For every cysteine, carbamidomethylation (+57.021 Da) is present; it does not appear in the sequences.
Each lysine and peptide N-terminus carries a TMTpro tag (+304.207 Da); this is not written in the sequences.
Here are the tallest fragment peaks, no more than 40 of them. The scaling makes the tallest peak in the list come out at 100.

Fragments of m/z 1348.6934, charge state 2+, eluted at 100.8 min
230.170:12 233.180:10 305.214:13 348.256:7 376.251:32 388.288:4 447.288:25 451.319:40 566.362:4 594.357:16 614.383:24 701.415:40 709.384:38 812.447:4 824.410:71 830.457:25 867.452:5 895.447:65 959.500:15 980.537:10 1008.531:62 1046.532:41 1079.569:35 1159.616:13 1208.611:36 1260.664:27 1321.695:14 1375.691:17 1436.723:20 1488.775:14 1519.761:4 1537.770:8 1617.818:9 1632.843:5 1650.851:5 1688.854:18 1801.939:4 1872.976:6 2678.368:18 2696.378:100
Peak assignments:
- y1 +K, 451.319
- y2 +Y, 614.383
- y3 +S, 701.415
- y4 +E, 830.457
- y5 +E, 959.500
- y6 +S, 1046.532
- y7 +L, 1159.616
- y8 +T, 1260.664
- y9 +D, 1375.691
- y10 +L, 1488.775
- y11 +E, 1617.818
- y12 +A, 1688.854
- y13 +I, 1801.939
- y14 +A, 1872.976
- b1 +A, 376.251
- b2 +A, 447.288
- b3 +F, 594.357
- b4 +D, 709.384
- b5 +D, 824.410
- b6 +A, 895.447
- b7 +I, 1008.531
- b8 +A, 1079.569
- b9 +E, 1208.611
- b10 +L, 1321.695
- b11 +D, 1436.723
- b12 +T, 1537.770
- b13 +L, 1650.851
- y4-H2O, 812.447
- b12-H2O, 1519.761
- b13-H2O, 1632.843
- a1, 348.256
- a3, 566.362
- a6, 867.452
- a7, 980.537
- prec, 2696.378
- whole tag, 305.214
Interpretation: AAFDDAIAELDTLSEESYK
P(correct): 99%
Chemical formula: C107[13C]14H188N22[15N]4O42
Theoretical neutral mass: 2695.3726 Da
Backbone bonds with an ion: 18 of 18
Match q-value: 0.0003
Protein match: 14-3-3 protein epsilon (Ywhae, P62260)
Residues: 197-215

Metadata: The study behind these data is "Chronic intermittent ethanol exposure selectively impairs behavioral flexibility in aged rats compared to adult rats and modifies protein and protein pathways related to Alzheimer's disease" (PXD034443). The material is from Rattus norvegicus. Sample conditions: material: hippocampus; time: aged (70 weeks old at start); tmt mix: ethanol gavage and water gavage rats; fraction: 15. The digesting enzyme was trypsin. Which instrument? Q Exactive HF.